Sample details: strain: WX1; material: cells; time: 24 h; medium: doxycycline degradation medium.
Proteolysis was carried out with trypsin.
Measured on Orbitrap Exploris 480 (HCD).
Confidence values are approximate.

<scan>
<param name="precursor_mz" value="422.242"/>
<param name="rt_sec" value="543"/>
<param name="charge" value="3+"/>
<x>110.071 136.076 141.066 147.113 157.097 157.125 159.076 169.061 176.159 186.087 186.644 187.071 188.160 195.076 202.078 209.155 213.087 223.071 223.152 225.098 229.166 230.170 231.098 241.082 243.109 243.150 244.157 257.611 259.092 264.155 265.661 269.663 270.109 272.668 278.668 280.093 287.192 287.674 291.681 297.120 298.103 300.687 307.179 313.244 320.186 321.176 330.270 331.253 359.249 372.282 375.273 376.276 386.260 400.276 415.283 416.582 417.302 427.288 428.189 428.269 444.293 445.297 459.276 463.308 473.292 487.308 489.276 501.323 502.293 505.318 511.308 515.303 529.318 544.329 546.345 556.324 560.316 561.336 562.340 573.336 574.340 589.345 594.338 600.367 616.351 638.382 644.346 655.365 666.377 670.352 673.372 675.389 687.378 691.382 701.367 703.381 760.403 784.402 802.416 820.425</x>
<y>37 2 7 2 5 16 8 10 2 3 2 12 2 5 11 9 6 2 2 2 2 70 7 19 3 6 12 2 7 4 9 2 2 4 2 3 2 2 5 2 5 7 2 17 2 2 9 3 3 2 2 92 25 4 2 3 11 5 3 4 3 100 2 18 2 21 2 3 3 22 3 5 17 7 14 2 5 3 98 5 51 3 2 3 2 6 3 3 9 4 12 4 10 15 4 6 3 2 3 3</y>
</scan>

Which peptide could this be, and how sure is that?
SK(+229.16)EEGEK(+229.16), probability 0.99

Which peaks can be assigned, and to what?
int. EG-CO	159.076
int. EG-H2O	169.061
int. EG	187.071
b2++	223.152
intact tag	230.170
int. EE-CO	231.098
int. EE-H2O	241.082
y2-H2O++	244.157
int. EE	259.092
y3-H2O++	272.668
b3-H2O++	278.668
b3++	287.674
y1-NH3	359.249
y1	376.276
a2	417.302
b2-H2O	427.288
b2-NH3	428.269
b2	445.297
y2-H2O	487.308
y2	505.318
y3-H2O	544.329
a3	546.345
b3-H2O	556.324
y3	562.340
b3	574.340
y6++	589.345
int. K(+229.16)EE	616.351
y4-H2O	673.372
a4	675.389
y4	691.382
b4	703.381
b5	760.403
y5-H2O	802.416
y5	820.425